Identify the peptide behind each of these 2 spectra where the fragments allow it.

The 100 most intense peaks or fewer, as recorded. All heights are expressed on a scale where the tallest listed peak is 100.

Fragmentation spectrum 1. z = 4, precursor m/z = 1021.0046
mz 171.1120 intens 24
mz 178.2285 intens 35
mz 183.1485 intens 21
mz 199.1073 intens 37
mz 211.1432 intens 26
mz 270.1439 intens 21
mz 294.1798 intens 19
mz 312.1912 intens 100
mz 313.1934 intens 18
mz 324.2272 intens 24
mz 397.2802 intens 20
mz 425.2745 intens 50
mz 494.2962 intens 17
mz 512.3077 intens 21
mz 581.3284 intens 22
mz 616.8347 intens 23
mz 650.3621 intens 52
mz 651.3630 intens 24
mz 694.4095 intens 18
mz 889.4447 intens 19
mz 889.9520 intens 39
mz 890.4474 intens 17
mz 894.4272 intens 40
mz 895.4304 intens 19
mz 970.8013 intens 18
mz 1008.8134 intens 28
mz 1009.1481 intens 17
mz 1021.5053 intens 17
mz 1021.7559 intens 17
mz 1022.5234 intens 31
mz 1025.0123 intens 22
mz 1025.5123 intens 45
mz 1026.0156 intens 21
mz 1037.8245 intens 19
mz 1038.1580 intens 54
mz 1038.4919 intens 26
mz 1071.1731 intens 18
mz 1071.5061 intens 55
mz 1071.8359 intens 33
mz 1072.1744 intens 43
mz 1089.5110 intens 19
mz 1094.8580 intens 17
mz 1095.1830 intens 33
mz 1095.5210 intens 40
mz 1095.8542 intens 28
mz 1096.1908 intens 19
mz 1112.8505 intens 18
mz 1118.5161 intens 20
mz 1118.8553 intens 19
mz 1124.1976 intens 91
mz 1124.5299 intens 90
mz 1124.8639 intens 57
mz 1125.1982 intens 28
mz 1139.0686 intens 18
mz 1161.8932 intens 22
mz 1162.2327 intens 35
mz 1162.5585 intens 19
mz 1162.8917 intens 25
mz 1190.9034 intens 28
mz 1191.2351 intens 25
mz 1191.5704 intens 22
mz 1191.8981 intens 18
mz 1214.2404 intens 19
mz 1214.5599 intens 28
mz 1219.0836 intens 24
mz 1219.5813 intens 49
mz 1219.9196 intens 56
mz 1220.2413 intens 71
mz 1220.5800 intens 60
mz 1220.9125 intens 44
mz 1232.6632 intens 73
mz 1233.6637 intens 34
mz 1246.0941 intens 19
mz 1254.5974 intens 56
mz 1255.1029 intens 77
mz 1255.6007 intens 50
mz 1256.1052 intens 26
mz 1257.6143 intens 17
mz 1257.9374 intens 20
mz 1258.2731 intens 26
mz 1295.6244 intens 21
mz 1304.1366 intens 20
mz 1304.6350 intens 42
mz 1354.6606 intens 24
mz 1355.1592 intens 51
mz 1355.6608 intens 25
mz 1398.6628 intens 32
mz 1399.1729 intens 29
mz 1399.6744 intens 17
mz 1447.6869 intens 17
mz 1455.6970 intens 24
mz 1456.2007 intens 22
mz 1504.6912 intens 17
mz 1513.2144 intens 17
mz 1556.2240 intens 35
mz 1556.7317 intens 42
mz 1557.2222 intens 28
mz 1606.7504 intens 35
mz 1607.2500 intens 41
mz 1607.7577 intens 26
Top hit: TPLLSSLSATSNNSTVAC(cam)IDRN(deam)GLQSC(cam)PIKEDSFLQR
Conf.: confident, 98%
Mods: carbamidomethylation on C18, deamidation on N22 and carbamidomethylation on C27
Precursor mass error: +0.0 ppm
Marked peaks:
312.19  b3
1255.10  y21++ isotope
1232.66  y10
1219.92  y33+++ isotope
1254.60  y21++
1071.51  y28+++ isotope
650.36  y5
1355.16  y23++ isotope
1255.60  y21++ 2nd isotope
425.27  b4
1219.58  y33+++
1025.51  y17++ isotope
1072.17  y28+++ 3rd isotope
1304.64  y22++ isotope
1095.52  y29+++ 2nd isotope
894.43  y7
889.95  y15++ isotope
199.11  b2
1233.66  y10 isotope
1071.84  y28+++ 2nd isotope
1095.18  y29+++ isotope
1095.85  y29+++ 3rd isotope
211.14  internal PL
1256.11  y21++ 3rd isotope
1355.66  y23++ 2nd isotope
324.23  internal PLL
1354.66  y23++
171.11  a2
1219.08  y20++
651.36  y5 isotope
616.83  y10++
581.33  b6-H2O
1025.01  y17++
1295.62  y22-NH3++
512.31  b5
1026.02  y17++ 2nd isotope
183.15  internal PL-CO
397.28  a4
1304.14  y22++
1246.09  y21-NH3++
889.44  y15++
895.43  y7 isotope
294.18  b3-H2O
1139.07  y19++
1071.17  y28+++
694.41  b7-H2O
313.19  b3 isotope
494.30  b5-H2O
1094.86  y29+++
890.45  y15++ 2nd isotope

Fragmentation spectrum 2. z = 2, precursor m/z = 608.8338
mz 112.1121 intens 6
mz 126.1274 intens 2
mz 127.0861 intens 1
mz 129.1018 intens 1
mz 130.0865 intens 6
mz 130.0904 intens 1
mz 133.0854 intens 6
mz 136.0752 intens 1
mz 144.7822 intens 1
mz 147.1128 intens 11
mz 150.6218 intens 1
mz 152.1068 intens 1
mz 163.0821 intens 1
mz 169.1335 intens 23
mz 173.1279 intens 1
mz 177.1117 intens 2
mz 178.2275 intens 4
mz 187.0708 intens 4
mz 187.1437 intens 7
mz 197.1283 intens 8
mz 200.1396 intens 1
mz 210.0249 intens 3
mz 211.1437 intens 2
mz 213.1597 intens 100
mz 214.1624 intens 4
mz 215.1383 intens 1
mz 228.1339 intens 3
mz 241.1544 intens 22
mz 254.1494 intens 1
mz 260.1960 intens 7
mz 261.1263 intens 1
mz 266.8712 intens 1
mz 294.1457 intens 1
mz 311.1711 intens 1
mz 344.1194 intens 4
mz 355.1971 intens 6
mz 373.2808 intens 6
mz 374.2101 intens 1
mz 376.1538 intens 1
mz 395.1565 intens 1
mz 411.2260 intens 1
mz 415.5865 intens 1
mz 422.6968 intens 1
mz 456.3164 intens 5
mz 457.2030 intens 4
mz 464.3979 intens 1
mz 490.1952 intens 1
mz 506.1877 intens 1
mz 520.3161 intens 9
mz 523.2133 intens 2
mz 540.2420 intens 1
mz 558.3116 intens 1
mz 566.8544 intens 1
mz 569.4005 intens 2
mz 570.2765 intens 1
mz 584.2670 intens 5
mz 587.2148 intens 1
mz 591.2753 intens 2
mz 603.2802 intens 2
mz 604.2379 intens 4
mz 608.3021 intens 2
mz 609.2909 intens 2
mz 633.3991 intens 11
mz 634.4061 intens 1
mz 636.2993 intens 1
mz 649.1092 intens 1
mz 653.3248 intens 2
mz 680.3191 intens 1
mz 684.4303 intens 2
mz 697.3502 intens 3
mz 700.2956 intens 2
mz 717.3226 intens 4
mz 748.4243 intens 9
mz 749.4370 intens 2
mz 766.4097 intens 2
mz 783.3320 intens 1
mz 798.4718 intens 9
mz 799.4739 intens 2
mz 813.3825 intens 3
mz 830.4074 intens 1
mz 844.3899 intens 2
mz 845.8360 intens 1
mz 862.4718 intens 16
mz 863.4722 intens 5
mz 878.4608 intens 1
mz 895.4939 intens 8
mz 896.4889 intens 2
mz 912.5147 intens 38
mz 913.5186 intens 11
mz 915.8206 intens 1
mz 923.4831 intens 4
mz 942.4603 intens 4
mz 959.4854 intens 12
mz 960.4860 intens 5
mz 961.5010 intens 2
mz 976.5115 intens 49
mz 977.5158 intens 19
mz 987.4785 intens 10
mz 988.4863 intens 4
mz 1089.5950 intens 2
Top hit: (+26)-TLNNDIM(ox)LIK
Conf.: likely, 80%
Marked peaks:
213.16  a2
976.51  y8
912.51  y8-CH4SO
241.15  b2
977.52  y8 isotope
862.47  y7
959.49  y8-NH3
147.11  y1
633.40  y5
913.52  y8-CH4SO isotope
798.47  y7-CH4SO
520.32  y4
748.42  y6
260.20  y2
355.20  b3
373.28  y3
130.09  y1-NH3
456.32  y4-CH4SO
960.49  y8-NH3 isotope
863.47  y7 isotope
584.27  b5
214.16  a2 isotope
344.12  internal NND
457.20  internal LNND
228.13  internal LN
697.35  b6
799.47  y7-CH4SO isotope
844.39  b7
684.43  y6-CH4SO
1089.60  y9
569.40  y5-CH4SO
261.13  internal IM(ox)
129.10  y1-H2O
374.21  internal IM(ox)L
634.41  y5 isotope
376.15  internal DIM(ox)
490.20  internal NDIM(ox)
680.32  b6-NH3
200.14  internal LN-CO

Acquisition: Sampled organism(s): Homo sapiens. Enzymatic digestion was performed using trypsin. Acquired on Orbitrap Fusion with HCD.